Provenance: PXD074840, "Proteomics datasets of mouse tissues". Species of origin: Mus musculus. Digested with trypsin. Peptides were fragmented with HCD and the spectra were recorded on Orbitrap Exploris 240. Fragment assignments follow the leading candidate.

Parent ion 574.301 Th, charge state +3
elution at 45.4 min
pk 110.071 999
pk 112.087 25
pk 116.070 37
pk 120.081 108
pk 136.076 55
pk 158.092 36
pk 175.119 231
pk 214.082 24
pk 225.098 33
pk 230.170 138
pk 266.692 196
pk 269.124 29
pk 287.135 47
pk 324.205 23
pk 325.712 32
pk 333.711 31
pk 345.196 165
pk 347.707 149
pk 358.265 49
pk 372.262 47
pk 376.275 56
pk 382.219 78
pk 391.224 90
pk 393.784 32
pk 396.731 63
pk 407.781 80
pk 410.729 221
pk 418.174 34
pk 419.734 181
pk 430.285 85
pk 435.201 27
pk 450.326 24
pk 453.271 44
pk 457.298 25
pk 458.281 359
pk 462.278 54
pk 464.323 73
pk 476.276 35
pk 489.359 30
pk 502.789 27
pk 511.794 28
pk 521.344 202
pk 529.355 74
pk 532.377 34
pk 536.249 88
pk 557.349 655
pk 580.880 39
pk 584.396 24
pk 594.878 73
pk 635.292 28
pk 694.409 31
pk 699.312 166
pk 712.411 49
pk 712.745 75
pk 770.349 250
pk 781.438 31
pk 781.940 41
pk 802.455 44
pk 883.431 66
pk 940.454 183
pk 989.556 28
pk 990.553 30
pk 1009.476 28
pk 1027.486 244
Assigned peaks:
ion	m/z
y_1	175.119
y_3	435.201
y_4	536.249
y_5	699.312
y_6	770.349
y_7	883.431
y_8	940.454
y_9	1027.486
b_1	345.196
b_2	458.281
b_3	557.349
b_4	694.409
b_4^2+	347.707
b_5	781.438
b_5^2+	391.224
b_6^2+	419.734
b_7^2+	476.276
b_8^2+	511.794
y_1-NH3	158.092
y_2-NH3	287.135
y_3-NH3	418.174
y_9-H2O	1009.476
b_5-H2O^2+	382.219
b_6-H2O^2+	410.729
b_8-H2O^2+	502.789
a_2	430.285
a_3	529.355
int(HS)	225.098
Imm-H	110.071
Imm-R-NH3	112.087
Imm-Y	136.076
whole tag	230.170
First choice: (+229.16)-DIVHSGLAYTMER (near certain)
Modified residues: a TMT 6/10/11-plex tag on the N-terminus
Calculated mass: 1719.8817 Da
Bond coverage: 11 of 12
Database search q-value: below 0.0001
Source protein: Glutamate dehydrogenase 1, mitochondrial (Glud1, P26443)
Position in protein: 504-516
Residues whose order the peaks leave open: M11-E12